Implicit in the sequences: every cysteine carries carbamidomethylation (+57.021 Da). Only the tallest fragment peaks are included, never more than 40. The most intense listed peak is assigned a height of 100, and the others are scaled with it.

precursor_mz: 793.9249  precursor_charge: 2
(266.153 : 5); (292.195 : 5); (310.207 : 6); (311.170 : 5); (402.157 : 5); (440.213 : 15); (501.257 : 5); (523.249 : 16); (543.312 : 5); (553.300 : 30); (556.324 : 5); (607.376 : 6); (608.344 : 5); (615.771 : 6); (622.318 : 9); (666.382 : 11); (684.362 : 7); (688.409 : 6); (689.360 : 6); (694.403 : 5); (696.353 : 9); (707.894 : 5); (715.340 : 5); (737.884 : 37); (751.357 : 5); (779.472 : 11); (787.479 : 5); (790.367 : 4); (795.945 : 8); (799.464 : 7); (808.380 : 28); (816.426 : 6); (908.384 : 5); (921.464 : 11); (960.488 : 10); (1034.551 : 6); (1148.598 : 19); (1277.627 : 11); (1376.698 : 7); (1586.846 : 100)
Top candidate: IPVENILGEVGDGFK, confident, 99%
Modified residues: none
Elemental formula: C72H115N17O23
Monoisotopic mass: 1585.8352 Da
Precursor mass error: +0.0 ppm
Backbone bonds with an ion: 9 of 14
Organism: Homo sapiens
Order not shown by the fragments: I1-P2, G11-K15
Marked peaks: 523.249 (y5), 622.318 (y6), 751.357 (y7), 808.380 (y8), 921.464 (y9), 1034.551 (y10), 1148.598 (y11), 1277.627 (y12), 1376.698 (y13), 310.207 (b3), 553.300 (b5), 666.382 (b6), 779.472 (b7), 790.367 (y8-H2O), 1586.846 (p), 440.213 (internal PVEN)

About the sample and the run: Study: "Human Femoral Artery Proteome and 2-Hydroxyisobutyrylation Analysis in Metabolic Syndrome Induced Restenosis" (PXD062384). The analysed material came from Homo sapiens. The proteins were cleaved with trypsin. Acquisition instrument: timsTOF Pro. Note that fragments of known charge are reported as if singly charged.